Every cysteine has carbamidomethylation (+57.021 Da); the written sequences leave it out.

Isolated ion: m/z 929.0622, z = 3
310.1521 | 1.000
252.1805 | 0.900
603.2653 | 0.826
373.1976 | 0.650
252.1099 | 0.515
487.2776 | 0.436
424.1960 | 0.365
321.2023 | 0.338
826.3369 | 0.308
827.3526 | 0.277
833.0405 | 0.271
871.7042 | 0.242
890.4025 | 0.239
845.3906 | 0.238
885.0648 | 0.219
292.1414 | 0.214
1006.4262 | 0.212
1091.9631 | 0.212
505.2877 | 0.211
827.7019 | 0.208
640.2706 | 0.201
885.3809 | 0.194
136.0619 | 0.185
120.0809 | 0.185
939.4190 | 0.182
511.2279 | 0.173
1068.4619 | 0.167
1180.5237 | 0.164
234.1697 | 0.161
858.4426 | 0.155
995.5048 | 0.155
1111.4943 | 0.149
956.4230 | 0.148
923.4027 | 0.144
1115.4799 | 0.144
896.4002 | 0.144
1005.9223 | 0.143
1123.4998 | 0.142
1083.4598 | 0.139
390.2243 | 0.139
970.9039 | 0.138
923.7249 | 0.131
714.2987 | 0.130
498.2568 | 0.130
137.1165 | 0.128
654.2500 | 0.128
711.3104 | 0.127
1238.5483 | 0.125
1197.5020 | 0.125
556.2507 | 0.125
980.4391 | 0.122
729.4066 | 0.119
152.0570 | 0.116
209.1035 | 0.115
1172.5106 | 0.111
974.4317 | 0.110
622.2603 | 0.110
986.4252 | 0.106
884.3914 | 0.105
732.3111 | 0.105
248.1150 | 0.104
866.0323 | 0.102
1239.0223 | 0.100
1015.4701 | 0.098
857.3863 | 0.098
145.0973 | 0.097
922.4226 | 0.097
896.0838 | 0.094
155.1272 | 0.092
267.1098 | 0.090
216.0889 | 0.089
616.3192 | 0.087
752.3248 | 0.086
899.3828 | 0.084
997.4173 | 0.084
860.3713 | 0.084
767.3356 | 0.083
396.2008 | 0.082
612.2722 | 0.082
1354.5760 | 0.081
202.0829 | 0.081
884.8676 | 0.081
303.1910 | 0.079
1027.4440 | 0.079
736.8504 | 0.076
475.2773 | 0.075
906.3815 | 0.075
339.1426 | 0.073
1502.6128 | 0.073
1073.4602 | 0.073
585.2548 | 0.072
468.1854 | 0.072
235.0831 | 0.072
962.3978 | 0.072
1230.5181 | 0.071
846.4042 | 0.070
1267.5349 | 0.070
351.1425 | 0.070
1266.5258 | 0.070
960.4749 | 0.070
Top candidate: TAHNSEADLEESFNEHELEPSS(+79.97)PK(+8.01)
ID confidence: 98%
Modified residues: phosphorylation on S22 and a heavy SILAC label on K24; Chemical formula: C107[13C]6H170N29[15N]2O49P; Mass error: +0.2 ppm; Share of listed intensity explained: 59%; Bonds covered: 18 of 23; Species: Homo sapiens; Observed mass: 2784.165 Da; Order not fixed by the main ion series: T1-A2, S12-F13, N14-E15, P20-S22
Peak annotations:
* 120.0809 = F immonium
* 137.1165 = y1-H2O
* 145.0973 = a2
* 155.1272 = y1
* 202.0829 = int(NS)
* 209.1035 = int(AH)
* 234.1697 = y2-H2O
* 252.1099 = int(HN)
* 252.1805 = y2
* 267.1098 = int(EH)
* 292.1414 = b3-H2O
* 310.1521 = b3
* 321.2023 = y3-H3PO4
* 339.1426 = int(HNS)
* 396.2008 = a4
* 424.1960 = b4
* 468.1854 = int(HNSE)
* 505.2877 = y5-H3PO4
* 511.2279 = b5
* 556.2507 = y9 2+
* 585.2548 = y5-H2O
* 603.2653 = y5
* 612.2722 = a6
* 622.2603 = b6-H2O
* 640.2706 = b6
* 711.3104 = b7
* 714.2987 = y6-H2O
* 732.3111 = y6
* 826.3369 = b8
* 827.3526 = b8 iso1
* 845.3906 = y7
* 846.4042 = y7 iso1
* 871.7042 = y22 3+
* 896.4002 = precursor-H3PO4 3+
* 906.3815 = b16 2+
* 939.4190 = b9
* 956.4230 = y8-H2O
* 962.3978 = b17-NH3 2+
* 970.9039 = b17 2+
* 974.4317 = y8
* 980.4391 = y16 2+
* 1027.4440 = b18 2+
* 1068.4619 = b10
* 1073.4602 = y18 2+
* 1083.4598 = b19-NH3 2+
* 1091.9631 = b19 2+
* 1111.4943 = y9
* 1197.5020 = b11
* 1266.5258 = b12-H2O
* 1267.5349 = b12-H2O iso1
* 1354.5760 = y11

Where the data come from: Sample species: Homo sapiens. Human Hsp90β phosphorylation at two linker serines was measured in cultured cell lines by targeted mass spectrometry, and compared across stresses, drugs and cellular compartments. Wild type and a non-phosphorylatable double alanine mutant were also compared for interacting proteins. The peptides were measured on Orbitrap Fusion.